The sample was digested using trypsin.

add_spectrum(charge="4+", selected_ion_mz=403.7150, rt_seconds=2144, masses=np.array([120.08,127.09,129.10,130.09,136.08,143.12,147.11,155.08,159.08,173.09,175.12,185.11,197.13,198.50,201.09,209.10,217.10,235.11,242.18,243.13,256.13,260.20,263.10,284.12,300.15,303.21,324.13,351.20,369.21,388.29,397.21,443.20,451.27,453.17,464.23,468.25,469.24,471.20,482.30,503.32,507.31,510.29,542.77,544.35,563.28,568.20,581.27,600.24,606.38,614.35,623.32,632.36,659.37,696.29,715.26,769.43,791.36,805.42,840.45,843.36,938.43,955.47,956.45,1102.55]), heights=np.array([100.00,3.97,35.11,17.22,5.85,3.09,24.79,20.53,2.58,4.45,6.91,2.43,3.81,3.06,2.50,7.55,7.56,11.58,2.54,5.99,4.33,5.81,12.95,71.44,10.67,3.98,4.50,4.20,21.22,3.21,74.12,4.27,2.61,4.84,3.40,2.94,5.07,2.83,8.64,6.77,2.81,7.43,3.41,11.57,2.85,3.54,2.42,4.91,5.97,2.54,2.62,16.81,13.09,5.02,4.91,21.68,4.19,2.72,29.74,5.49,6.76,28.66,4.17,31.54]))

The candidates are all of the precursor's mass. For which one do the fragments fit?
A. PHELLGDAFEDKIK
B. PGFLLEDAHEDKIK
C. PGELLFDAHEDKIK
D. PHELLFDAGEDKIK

Candidate C: PGELLFDAHEDKIK. Looking at matched b and y ions, we get 5 for A, 10 for B, 12 for C and 5 for D.

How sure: secure
Peak assignments: 147.11 = y1, 260.20 = y2, 388.29 = y3, 503.32 = y4, 632.36 = y5, 769.43 = y6, 840.45 = y7, 1102.55 = y9, 155.08 = b2, 284.12 = b3, 397.21 = b4, 510.29 = b5, 129.10 = y1-H2O, 130.09 = y1-NH3, 242.18 = y2-H2O, 614.35 = y5-H2O, 469.24 = y8-H2O++, 542.77 = y9-H2O++, 127.09 = a2, 256.13 = a3, 369.21 = a4, 482.30 = a5, 209.10 = internal AH, 235.11 = internal FD-CO, 243.13 = internal EL, 263.10 = internal FD, 300.15 = internal GEL, 324.13 = internal DAH, 453.17 = internal DAHE, 471.20 = internal FDAH